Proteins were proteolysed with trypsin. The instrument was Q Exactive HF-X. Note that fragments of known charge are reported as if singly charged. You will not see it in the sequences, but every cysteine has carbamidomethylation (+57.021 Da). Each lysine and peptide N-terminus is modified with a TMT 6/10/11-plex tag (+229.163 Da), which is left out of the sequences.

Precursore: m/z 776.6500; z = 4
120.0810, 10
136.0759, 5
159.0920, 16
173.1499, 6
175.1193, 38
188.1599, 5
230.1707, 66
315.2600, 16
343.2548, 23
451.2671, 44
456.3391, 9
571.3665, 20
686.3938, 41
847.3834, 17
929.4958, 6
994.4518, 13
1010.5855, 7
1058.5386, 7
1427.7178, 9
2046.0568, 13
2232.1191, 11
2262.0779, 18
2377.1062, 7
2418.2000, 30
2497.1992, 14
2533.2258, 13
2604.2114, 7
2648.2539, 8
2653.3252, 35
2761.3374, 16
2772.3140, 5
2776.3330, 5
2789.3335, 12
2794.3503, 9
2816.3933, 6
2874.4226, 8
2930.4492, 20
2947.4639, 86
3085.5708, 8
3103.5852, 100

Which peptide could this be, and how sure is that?
ILDDWGETCKGCAEKSDYIR
Confidence: confident
Also possible: none in contention

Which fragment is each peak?
Y immonium (136.0759), W immonium (159.0920), y1 (175.1193), cleaved tag (230.1707), a1 (315.2600), b1 (343.2548), y3 (451.2671), b2 (456.3391), b3 (571.3665), b4 (686.3938), b6 (929.4958), y6 (1010.5855), b7 (1058.5386), y10 (1427.7178), y13 (2046.0568), y15 (2232.1191), y16 (2418.2000), y17 (2533.2258), y18 (2648.2539), b17 (2653.3252), y19 (2761.3374), b18 (2816.3933), parent (3103.5852)

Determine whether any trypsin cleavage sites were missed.
The sequence shows 2: after K10 and K15.

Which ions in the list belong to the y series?
y1, y3, y6, y10, y13, y15, y16, y17, y18 and y19.

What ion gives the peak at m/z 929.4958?
The ion b6 accounts for m/z 929.4958: the first 6 residues (ILDDWG), charge 1+.

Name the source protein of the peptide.
Mesencephalic astrocyte-derived neurotrophic factor (MANF, P55145), residues 143 to 162.